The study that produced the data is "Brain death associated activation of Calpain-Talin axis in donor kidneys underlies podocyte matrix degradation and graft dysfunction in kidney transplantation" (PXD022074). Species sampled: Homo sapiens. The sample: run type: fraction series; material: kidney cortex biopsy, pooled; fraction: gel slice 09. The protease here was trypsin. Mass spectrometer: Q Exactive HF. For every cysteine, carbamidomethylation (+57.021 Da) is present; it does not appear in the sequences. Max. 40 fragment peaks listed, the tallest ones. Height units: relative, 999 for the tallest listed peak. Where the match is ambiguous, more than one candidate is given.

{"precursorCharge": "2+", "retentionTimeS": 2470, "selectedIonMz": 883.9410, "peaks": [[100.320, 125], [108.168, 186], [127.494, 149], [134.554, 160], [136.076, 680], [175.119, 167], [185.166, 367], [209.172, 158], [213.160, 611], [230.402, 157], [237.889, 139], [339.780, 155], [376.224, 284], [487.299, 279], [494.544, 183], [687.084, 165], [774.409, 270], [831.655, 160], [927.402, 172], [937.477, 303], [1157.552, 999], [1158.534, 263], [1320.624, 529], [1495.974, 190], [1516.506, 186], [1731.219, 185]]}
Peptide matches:
* VLYAYGYYTGEPSKR	99%
Molecular formula: C83H119N19O24 | Calculated monoisotopic mass: 1765.8675 Da | Precursor error: -0.1 ppm | Matched intensity: 62% | Cleavages seen: 8 of 14 | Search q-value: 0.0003 | Protein match: Glutathione S-transferase 3, mitochondrial (MGST3, O14880) | Position in protein: 98-112 | Protein's organism: Homo sapiens | Measured neutral mass: 1765.867 Da | Stretches of unproven order: V1-L2, G6-Y7, T9-E11, P12-K14
Marked peaks: 1157.552: y10, 136.076: imm(Y), 213.160: b2, 1320.624: y11, 185.166: a2, 937.477: y8, 376.224: b3, 487.299: y4, 774.409: y7, 175.119: y1